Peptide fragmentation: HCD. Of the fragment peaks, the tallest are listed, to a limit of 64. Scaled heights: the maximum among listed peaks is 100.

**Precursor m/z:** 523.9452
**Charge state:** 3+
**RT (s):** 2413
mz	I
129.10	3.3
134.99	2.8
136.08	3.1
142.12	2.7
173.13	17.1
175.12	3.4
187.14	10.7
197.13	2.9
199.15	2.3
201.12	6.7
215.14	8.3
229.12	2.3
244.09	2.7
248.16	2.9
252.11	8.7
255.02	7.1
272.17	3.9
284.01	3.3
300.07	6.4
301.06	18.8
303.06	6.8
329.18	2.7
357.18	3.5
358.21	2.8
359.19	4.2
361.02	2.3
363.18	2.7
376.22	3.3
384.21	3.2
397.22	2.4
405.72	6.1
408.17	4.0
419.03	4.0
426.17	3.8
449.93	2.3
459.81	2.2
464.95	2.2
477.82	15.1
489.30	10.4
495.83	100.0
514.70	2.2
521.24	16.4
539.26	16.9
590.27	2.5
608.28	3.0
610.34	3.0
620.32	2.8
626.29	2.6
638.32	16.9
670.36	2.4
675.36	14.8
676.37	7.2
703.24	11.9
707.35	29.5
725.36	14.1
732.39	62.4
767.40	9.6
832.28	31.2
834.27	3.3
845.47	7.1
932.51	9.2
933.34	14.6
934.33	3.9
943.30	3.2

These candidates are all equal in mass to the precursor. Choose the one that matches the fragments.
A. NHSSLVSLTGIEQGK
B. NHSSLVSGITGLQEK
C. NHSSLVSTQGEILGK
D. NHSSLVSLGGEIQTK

D

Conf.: almost certain, 98%
Ion assignments: 732.39 [y7], 707.35 [b7-18], 539.26 [b5], 638.32 [b6], 521.24 [b5-18], 675.36 [y6], 725.36 [b7], 489.30 [y4], 932.51 [y9], 252.11 [b2], 845.47 [y8], 359.19 [y3-17], 408.17 [b4-18], 426.17 [b4], 357.18 [int. LGGE], 376.22 [y3], 129.10 [y1-18], 248.16 [y2], 358.21 [y3-18], 620.32 [b6-18], 363.18 [b7^2], 329.18 [y6-18^2], 244.09 [int. GGE]